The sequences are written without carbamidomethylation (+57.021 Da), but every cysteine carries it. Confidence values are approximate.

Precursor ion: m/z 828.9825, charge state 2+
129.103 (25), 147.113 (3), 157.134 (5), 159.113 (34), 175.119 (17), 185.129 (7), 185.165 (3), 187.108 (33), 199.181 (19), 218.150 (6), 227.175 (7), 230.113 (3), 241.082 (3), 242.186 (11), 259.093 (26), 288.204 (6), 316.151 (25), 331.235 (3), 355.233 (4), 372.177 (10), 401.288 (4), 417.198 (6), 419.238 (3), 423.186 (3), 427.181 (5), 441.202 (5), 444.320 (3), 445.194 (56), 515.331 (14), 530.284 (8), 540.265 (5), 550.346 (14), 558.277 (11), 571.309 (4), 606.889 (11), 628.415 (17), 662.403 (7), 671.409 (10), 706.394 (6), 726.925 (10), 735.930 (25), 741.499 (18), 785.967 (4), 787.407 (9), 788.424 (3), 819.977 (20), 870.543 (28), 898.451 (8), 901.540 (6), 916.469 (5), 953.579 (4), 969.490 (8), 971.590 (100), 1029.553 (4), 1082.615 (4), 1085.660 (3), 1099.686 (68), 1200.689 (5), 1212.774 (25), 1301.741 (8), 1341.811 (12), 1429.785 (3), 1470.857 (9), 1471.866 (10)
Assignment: SVEELKTELLNLLR [99%]
PTMs: none; Chemical formula: C73H129N19O24; Explained intensity: 81%; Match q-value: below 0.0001; Protein match: Large ribosomal subunit protein uL29 (rpmC, Q7MYF9); Residues: 10-23; Taxon: Photorhabdus laumondii; Observed mass: 1655.950 Da
Peak annotations: y8 at 971.590, y9 at 1099.686, b4 at 445.194, a2 at 159.113, b2 at 187.108, y7 at 870.543, internal-EE at 259.093, y10 at 1212.774, y12^2 at 735.930, b3 at 316.151, precursor-H2O^2 at 819.977, y6 at 741.499, y1 at 175.119, y5 at 628.415, y4 at 515.331, y9^2 at 550.346, y11 at 1341.811, b5 at 558.277, y10^2 at 606.889, internal-LK at 242.186, y12 13C at 1471.866, y12-H2O^2 at 726.925, internal-EEL at 372.177, y11^2 at 671.409, y12 at 1470.857, b8-H2O at 898.451, a5 at 530.284, y11-H2O^2 at 662.403, y2 at 288.204, a4 at 417.198, b8 at 916.469, b5-H2O at 540.265, b4-H2O at 427.181, b9 at 1029.553, y8-H2O at 953.579, y3 at 401.288, internal-EE-H2O at 241.082
Apparently also in the isolation window: LIQTDLANTLELIAK [z=2] - y1 at 147.113, y2 at 218.150, b2 at 227.175, y3 at 331.235, b3 at 355.233, y4 at 444.320, b5 at 571.309, y8 at 901.540, y10 at 1085.660, y11 at 1200.689, y12 at 1301.741, y13 at 1429.785

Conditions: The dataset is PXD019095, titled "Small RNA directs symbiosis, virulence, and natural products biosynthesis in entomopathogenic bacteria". The sample analysed here came from Photorhabdus laumondii. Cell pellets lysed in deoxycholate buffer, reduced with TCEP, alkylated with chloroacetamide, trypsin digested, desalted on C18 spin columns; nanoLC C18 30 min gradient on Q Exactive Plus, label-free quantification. The protein sample was treated with trypsin for digestion.